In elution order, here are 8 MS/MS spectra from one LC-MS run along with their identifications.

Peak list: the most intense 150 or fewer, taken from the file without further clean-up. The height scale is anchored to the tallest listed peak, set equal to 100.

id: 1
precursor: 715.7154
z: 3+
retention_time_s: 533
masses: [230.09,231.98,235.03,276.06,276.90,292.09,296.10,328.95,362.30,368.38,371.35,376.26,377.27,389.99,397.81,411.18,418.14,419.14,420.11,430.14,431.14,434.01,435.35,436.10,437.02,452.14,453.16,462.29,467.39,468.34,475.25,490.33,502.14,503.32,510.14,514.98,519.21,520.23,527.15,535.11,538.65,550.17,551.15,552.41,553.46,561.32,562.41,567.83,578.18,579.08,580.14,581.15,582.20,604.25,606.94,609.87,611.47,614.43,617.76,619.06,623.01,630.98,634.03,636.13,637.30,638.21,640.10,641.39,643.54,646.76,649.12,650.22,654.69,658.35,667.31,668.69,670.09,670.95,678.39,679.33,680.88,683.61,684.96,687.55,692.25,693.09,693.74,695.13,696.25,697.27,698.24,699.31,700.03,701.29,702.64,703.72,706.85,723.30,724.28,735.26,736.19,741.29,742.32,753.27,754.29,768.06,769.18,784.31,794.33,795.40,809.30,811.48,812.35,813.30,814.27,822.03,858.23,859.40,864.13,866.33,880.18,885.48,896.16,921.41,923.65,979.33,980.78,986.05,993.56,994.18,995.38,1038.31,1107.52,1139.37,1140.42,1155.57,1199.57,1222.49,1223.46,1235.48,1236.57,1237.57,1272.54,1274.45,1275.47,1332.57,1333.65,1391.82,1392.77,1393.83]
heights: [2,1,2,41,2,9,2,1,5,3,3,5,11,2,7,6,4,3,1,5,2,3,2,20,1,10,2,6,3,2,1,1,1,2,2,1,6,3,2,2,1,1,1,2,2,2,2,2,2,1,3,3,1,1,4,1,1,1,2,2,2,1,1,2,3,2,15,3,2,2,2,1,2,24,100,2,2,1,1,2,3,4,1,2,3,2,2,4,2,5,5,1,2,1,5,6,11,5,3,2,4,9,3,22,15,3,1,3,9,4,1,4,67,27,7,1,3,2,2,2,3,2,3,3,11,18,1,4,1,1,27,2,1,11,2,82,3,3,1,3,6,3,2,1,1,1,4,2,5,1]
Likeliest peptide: [TMT6plex]-AEPLTAPPTN[Deamidated]GLPHTQDR
How sure: 90%
Marked peaks:
* 418.14 = y3
* 519.21 = y4
* 753.27 = y6
* 377.27 = y6^2
* 1038.31 = y9
* 1139.37 = y10
* 1236.57 = y11
* 1333.65 = y12
* 667.31 = y12^2
* 430.14 = b2
* 741.29 = b5
* 812.35 = b6
* 1222.49 = b10
* 1392.77 = b12
* 986.05 = b17^2
* 735.26 = y6-H2O
* 658.35 = y12-H2O^2
* 723.30 = b5-H2O
* 794.33 = b6-H2O
* 640.10 = b4 or b11^2
* 431.14 = b2 M+1
* 724.28 = b5-H2O M+1
* 742.32 = b5 M+1
* 795.40 = b6-H2O M+1
* 813.30 = b6 M+1
* 1140.42 = y10 M+1
* 1223.46 = b10 M+1
* 1237.57 = y11 M+1
* 1393.83 = b12 M+1

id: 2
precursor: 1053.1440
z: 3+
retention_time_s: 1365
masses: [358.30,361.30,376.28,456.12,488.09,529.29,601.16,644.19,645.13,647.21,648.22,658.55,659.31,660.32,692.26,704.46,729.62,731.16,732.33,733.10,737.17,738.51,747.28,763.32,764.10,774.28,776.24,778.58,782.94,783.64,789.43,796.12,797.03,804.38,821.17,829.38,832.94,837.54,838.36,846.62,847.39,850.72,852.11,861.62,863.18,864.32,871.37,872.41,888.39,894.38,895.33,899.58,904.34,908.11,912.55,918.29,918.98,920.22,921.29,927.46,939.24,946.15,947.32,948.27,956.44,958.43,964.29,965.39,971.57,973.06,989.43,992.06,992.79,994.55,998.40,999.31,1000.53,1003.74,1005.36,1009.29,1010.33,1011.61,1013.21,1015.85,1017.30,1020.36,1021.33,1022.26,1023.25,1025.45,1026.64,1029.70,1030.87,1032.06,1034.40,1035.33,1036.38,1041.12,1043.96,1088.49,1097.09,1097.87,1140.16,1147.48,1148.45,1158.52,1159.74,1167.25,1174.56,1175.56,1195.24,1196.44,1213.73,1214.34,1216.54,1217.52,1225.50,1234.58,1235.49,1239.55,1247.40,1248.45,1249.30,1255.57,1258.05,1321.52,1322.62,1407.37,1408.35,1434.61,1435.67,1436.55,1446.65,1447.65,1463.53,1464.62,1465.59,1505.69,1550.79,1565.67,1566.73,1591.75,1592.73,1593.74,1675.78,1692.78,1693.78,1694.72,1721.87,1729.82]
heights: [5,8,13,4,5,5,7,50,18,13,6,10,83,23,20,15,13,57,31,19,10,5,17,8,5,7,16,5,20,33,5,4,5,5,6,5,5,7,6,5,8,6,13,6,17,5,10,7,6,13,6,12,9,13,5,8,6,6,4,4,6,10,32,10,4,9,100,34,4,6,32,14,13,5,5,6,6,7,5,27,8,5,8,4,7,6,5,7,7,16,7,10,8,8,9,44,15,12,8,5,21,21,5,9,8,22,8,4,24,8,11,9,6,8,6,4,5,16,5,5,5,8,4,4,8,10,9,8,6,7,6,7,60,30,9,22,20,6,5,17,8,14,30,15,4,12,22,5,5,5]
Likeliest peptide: [TMT6plex]-MSAQESTPIM[Oxidation]NGVTGPDGEDYSPWADR as its M+1 isotope
How sure: 98%
Marked peaks:
* 644.19 = y5
* 731.16 = y6
* 894.38 = y7
* 1009.29 = y8
* 1195.24 = y10
* 1407.37 = y12
* 704.46 = y12^2
* 1565.67 = y14
* 783.64 = y14^2
* 832.94 = y15^2
* 918.29 = y17^2
* 992.06 = y18^2
* 1097.09 = y20^2
* 1147.48 = y21^2
* 1255.57 = y23^2
* 647.21 = b4
* 776.24 = b5
* 863.18 = b6
* 964.29 = b7
* 1174.56 = b9
* 1321.52 = b10
* 1591.75 = b13
* 1692.78 = b14
* 947.32 = b7-NH3
* 361.30 = y3 or b1
* 1464.62 = y13 or a12
* 645.13 = y5 M+1
* 648.22 = b4 M+1
* 732.33 = y6 M+1
* 864.32 = b6 M+1
* 895.33 = y7 M+1
* 948.27 = b7-NH3 M+1
* 965.39 = b7 M+1
* 1010.33 = y8 M+1
* 1175.56 = b9 M+1
* 1322.62 = b10 M+1
* 1408.35 = y12 M+1
* 1566.73 = y14 M+1

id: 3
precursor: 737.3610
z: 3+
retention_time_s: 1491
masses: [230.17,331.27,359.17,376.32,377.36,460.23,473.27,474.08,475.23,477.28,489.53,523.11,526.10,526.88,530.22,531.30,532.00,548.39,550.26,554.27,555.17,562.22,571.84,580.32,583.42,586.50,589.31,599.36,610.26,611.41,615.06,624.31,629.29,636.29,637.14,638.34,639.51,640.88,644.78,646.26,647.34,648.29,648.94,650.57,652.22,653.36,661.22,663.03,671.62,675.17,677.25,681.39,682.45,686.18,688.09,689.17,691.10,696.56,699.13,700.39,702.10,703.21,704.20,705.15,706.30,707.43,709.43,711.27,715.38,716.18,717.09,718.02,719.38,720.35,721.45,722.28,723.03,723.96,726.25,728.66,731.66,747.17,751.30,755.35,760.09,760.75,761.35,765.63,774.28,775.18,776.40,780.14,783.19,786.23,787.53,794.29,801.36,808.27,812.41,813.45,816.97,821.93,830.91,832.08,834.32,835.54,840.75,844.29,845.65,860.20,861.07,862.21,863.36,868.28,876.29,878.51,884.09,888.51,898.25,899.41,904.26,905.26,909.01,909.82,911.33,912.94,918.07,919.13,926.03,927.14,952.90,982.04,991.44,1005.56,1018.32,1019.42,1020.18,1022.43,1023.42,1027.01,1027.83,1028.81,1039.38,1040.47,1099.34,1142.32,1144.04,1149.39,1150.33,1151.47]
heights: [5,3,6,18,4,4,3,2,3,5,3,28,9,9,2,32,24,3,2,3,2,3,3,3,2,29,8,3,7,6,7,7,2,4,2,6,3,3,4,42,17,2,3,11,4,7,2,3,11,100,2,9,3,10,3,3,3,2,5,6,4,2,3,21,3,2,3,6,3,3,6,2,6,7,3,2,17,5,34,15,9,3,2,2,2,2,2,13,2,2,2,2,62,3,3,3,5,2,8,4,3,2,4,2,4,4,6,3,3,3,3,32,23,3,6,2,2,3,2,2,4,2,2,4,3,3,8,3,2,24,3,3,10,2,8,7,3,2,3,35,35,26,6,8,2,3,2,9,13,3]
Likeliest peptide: [TMT6plex]-ETADTDTADQVMASFK[TMT6plex], carrying a sodium ion in place of a proton (+21.982 Da) at an undetermined site
How sure: 90%
Marked peaks:
* 376.32 = y1
* 523.11 = y2
* 610.26 = y3
* 681.39 = y4
* 812.41 = y5
* 675.17 = y10^2
* 783.19 = y12^2
* 460.23 = b2
* 531.30 = b3
* 646.26 = b4
* 862.21 = b6
* 586.50 = b9^2
* 650.57 = b10^2
* 765.63 = b12^2
* 731.66 = precursor-H2O^3
* 377.36 = y1 M+1
* 647.34 = b4 M+1
* 682.45 = y4 M+1
* 813.45 = y5 M+1
* 863.36 = b6 M+1

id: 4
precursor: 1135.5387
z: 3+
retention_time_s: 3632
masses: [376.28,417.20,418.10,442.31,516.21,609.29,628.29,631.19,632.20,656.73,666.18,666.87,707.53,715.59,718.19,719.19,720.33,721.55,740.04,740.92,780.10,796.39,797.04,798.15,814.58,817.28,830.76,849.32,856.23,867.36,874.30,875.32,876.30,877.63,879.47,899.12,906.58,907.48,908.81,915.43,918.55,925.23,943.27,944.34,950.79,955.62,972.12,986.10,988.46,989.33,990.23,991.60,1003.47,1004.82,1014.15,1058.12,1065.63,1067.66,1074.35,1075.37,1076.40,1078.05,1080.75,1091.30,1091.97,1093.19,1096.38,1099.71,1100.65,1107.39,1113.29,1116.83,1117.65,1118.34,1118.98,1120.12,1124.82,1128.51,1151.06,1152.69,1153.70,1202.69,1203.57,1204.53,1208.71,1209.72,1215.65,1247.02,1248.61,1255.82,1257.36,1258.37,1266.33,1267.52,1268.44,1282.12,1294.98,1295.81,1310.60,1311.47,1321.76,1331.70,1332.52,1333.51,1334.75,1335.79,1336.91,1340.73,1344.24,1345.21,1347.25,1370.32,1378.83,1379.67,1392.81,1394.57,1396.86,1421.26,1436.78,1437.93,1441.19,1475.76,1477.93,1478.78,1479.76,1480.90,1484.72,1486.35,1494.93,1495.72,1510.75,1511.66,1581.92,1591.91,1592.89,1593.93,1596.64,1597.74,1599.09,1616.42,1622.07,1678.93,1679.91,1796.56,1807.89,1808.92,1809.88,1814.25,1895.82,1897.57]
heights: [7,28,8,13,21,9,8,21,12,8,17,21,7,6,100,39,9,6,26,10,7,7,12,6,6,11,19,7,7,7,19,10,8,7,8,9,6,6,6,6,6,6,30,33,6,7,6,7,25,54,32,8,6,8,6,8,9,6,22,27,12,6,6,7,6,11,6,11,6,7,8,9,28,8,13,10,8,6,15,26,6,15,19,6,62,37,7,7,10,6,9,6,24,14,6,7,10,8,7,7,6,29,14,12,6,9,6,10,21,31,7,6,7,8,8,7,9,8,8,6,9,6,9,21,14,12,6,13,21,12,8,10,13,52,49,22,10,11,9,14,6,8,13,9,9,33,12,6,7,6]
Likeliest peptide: [TMT6plex]-VIGESDIMQEFLSESDENYN[Deamidated]GVSDVELR
How sure: 90%
Marked peaks:
* 417.20 = y3
* 516.21 = y4
* 631.19 = y5
* 718.19 = y6
* 817.28 = y7
* 874.30 = y8
* 989.33 = y9
* 1597.74 = y14
* 907.48 = y16^2
* 1345.21 = y23^2
* 442.31 = b2
* 628.29 = b4
* 943.27 = b7
* 1074.35 = b8
* 1331.70 = b10
* 1478.78 = b11
* 1591.91 = b12
* 1807.89 = b14
* 1208.71 = b19^2
* 1344.24 = b22^2
* 1494.93 = b25^2
* 856.23 = y8-H2O
* 1266.33 = y11 or b20^2
* 418.10 = y3 M+1
* 719.19 = y6 M+1
* 875.32 = y8 M+1
* 990.23 = y9 M+1
* 1332.52 = b10 M+1
* 1479.76 = b11 M+1
* 1592.89 = b12 M+1

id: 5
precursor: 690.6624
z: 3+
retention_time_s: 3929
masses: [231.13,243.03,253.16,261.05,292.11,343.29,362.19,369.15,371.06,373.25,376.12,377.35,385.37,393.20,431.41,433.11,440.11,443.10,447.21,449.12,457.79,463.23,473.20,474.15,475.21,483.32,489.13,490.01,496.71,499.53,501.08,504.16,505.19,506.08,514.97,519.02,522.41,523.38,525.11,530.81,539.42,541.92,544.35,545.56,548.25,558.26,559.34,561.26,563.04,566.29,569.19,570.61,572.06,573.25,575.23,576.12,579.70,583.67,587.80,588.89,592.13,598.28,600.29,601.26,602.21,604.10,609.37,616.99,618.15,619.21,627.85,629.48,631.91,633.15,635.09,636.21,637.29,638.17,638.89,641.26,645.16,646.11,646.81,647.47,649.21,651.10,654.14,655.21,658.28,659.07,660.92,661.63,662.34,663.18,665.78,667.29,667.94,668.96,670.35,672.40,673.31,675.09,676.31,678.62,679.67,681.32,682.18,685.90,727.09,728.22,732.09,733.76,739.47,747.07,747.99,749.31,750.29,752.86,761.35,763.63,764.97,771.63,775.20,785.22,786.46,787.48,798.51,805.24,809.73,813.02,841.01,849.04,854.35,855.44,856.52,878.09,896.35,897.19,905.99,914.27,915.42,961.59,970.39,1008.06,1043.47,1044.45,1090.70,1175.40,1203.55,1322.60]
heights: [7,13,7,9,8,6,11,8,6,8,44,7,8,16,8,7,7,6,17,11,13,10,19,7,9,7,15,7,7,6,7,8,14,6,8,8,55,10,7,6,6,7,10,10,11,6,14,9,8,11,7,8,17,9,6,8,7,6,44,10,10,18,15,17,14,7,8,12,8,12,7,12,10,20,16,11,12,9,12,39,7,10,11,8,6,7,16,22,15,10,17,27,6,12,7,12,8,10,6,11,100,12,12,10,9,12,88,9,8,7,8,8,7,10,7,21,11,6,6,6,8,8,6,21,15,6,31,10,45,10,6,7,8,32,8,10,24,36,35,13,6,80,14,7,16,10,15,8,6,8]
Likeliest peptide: [TMT6plex]-ENVNVEEMFNC[Carbamidomethyl]ITEL
How sure: 90%
Marked peaks:
* 261.05 = y2
* 362.19 = y3
* 475.21 = y4
* 749.31 = y6
* 896.35 = y7
* 473.20 = b2
* 1043.47 = b7
* 522.41 = b7^2
* 587.80 = b8^2
* 798.51 = b11^2
* 658.28 = a4
* 474.15 = b2 M+1
* 750.29 = y6 M+1
* 1044.45 = b7 M+1

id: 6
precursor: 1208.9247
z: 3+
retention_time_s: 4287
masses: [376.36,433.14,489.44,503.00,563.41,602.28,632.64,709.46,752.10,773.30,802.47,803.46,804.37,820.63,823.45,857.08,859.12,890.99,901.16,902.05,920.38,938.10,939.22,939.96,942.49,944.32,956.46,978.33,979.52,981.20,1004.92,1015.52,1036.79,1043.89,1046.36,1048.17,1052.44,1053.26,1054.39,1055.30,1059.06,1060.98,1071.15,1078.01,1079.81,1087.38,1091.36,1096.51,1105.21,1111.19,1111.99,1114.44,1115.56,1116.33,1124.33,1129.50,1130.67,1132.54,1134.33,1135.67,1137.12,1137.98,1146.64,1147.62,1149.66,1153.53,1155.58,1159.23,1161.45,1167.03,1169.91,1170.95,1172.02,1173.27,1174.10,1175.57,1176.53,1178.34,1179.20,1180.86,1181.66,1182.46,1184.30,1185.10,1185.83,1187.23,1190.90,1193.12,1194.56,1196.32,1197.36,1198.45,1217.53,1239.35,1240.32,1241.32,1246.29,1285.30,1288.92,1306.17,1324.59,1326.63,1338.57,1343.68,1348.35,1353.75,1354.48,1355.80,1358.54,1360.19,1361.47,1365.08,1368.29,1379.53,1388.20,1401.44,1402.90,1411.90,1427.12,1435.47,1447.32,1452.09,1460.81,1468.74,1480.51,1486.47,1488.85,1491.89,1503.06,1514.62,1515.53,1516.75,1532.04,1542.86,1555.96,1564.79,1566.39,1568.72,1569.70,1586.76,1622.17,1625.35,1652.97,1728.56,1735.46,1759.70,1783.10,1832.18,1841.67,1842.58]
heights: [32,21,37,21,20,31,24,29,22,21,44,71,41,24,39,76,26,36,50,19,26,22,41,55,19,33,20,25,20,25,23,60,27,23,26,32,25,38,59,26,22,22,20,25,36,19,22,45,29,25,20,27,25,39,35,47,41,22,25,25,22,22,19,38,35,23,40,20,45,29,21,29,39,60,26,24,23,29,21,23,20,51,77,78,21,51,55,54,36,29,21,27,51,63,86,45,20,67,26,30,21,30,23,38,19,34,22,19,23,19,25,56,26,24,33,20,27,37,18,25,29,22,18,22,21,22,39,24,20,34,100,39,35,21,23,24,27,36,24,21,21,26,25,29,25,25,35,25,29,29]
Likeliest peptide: [TMT6plex]-EAMFDDDADQFPDDLSLDHSDLVAELLK[TMT6plex] as its M+2 isotope
How sure: 98%
Marked peaks:
* 376.36 = y1
* 489.44 = y2
* 602.28 = y3
* 802.47 = y5
* 1129.50 = y8
* 1353.75 = y10
* 1468.74 = y11
* 1193.12 = y19^2
* 1532.04 = y25^2
* 938.10 = b6
* 1053.26 = b7
* 1124.33 = b8
* 1239.35 = b9
* 1514.62 = b11
* 1841.67 = b14
* 1078.01 = b17^2
* 1135.67 = b18^2
* 1361.47 = b22^2
* 1130.67 = y8 M+1
* 1842.58 = b14 M+1

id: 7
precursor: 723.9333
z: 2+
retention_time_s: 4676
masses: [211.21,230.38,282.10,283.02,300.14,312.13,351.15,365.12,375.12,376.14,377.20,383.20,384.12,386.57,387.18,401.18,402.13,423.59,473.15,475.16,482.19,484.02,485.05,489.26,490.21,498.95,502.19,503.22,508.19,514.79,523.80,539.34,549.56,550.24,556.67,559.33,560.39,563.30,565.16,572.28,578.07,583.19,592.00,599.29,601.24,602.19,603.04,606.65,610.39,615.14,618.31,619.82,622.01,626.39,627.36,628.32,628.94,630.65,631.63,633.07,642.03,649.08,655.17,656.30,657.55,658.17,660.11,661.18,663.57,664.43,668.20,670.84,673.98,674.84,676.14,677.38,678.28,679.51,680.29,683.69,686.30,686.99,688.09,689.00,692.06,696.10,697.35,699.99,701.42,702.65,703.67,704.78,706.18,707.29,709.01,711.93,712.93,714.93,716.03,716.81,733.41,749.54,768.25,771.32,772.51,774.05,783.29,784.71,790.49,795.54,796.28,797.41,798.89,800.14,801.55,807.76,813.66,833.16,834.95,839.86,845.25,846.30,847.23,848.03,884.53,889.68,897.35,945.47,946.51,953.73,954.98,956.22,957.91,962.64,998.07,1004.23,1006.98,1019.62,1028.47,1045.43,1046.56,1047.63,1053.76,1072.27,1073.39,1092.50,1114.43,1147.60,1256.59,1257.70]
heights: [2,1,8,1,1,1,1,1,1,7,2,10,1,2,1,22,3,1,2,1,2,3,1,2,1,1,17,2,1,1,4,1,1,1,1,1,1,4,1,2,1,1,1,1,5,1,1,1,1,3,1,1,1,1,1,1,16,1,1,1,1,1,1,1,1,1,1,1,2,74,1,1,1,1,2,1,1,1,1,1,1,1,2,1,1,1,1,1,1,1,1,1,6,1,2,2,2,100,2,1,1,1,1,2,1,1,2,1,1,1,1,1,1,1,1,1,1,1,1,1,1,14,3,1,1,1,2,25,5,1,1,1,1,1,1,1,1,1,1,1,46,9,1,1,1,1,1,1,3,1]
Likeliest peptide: [TMT6plex]-FLWGIVTPLAT
How sure: 99%
Marked peaks:
* 401.18 = y4
* 502.19 = y5
* 601.24 = y6
* 771.32 = y8
* 846.30 = b5
* 945.47 = b6
* 1046.56 = b7
* 1256.59 = b9
* 383.20 = y4-H2O
* 714.93 = precursor-H2O^2
* 384.12 = y4-H2O M+1
* 402.13 = y4 M+1
* 503.22 = y5 M+1
* 602.19 = y6 M+1
* 772.51 = y8 M+1
* 847.23 = b5 M+1
* 946.51 = b6 M+1
* 1047.63 = b7 M+1
* 1257.70 = b9 M+1

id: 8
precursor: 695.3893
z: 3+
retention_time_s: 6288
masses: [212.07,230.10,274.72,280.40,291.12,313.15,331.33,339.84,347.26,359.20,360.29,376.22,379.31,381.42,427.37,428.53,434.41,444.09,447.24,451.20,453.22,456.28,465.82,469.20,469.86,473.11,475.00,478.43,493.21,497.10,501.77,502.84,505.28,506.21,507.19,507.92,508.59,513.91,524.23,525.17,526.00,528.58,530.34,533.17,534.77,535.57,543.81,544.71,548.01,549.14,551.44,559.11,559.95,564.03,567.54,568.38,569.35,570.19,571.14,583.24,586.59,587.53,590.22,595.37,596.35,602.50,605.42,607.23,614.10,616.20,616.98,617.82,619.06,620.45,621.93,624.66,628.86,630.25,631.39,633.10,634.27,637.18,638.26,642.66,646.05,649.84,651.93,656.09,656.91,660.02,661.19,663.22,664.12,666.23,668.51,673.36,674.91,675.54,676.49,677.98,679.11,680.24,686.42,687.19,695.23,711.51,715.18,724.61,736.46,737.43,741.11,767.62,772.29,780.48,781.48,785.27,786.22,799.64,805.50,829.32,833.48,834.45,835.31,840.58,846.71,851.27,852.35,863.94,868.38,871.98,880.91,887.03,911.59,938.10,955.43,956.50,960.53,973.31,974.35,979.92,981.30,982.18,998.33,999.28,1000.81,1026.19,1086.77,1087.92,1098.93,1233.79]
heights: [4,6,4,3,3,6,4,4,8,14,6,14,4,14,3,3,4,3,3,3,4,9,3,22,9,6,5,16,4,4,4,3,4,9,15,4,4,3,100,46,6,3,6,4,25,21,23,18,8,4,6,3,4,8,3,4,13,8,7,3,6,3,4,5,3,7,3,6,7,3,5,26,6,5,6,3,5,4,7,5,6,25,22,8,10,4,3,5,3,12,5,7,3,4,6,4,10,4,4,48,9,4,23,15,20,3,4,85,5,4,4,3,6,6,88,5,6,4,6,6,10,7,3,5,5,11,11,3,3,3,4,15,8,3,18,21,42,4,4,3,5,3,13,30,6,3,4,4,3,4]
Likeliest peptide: [TMT6plex]-LILSETSIFDVLPNFF
How sure: 99%
Marked peaks:
* 313.15 = y2
* 524.23 = y4
* 637.18 = y5
* 736.46 = y6
* 851.27 = y7
* 998.33 = y8
* 456.28 = b2
* 569.35 = b3
* 1086.77 = b8
* 543.81 = b8^2
* 1233.79 = b9
* 617.82 = b9^2
* 674.91 = b10^2
* 724.61 = b11^2
* 960.53 = b15^2
* 506.21 = y4-H2O
* 507.19 = y4-NH3
* 833.48 = y7-H2O
* 955.43 = b7-H2O
* 534.77 = b8-H2O^2
* 525.17 = y4 M+1

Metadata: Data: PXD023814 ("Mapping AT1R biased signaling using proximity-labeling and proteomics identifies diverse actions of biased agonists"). organism=Homo sapiens. The study maps proteins near the angiotensin II type 1 receptor (AT1R) after stimulation with six ligands of different bias (full agonist, partial agonist, G protein-biased and beta-arrestin-biased agonists) at 90 s, 10 min and 60 min, using APEX peroxidase proximity labeling in receptor-overexpressing cells. Biotinylated proteins were enriched and quantified by multiplexed TMT proteomics, with four independent experiments per time point. Experimental condition: material: cells (streptavidin-enriched proximity-labeled proteins); genotype: doxycycline-inducible AT1R-APEX overexpression; extract: biotin-streptavidin enrichment; method: TMT multiplexed labeling, Orbitrap. The enzyme used for digestion was trypsin. Acquired with CID fragmentation. Low-resolution MS/MS; allow 0.5 m/z on fragment masses.